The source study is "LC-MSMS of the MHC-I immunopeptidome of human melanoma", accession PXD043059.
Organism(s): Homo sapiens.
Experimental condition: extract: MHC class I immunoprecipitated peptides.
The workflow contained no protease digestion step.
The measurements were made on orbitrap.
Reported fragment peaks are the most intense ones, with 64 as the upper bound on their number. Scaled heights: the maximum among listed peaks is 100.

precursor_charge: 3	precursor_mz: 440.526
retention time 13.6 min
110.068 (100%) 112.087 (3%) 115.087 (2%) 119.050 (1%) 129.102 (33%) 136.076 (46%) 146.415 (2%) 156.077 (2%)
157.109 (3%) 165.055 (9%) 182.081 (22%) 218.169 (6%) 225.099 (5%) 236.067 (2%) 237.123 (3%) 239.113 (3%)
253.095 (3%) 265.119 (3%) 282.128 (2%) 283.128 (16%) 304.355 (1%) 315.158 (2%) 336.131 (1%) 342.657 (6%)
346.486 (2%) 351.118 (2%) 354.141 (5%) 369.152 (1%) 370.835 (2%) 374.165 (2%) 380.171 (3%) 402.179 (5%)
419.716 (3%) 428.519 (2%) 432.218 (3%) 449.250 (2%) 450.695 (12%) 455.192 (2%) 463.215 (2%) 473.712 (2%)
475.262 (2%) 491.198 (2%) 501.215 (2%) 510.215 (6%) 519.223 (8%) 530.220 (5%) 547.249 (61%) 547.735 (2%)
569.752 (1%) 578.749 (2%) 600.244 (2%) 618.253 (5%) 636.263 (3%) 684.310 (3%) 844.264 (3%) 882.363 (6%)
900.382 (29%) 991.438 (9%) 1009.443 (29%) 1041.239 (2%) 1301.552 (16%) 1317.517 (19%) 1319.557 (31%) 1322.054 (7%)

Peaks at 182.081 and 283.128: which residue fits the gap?
The difference is 101.047, which corresponds to threonine (T), residue mass 101.048.

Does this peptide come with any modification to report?
Modifications to report: none.

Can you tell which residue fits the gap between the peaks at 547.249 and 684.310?
The gap equals 137.061 and corresponds to histidine (H), which has a residue mass of 137.059.

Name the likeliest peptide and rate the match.
RTSSDHTDHTY - 0.99

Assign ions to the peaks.
547.249 → b5
136.076 → imm Y
1319.557 → precursor
900.382 → b8
182.081 → y1
283.128 → y2
450.695 → b8++
519.223 → b9++
882.363 → b8-H2O
342.657 → b6++
510.215 → b9-H2O++
618.253 → y5-H2O
225.099 → internal DH-CO
530.220 → b5-NH3
402.179 → y3-H2O
354.141 → internal DHT
265.119 → y2-H2O
432.218 → b4
239.113 → internal HT
112.087 → imm R-NH3
636.263 → y5
684.310 → b6
253.095 → internal DH
491.198 → internal HTDH
455.192 → internal TDHT
569.752 → b10++
336.131 → internal DHT-H2O

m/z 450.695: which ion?
For m/z 450.695, the assignment is b8++: the first 8 residues (RTSSDHTD), charge 2+.

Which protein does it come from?
Protein HEG homolog 1 (HEG1, Q9ULI3), residues 546 to 556.

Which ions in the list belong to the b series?
b4, b5, b6, b8, b9 and b10.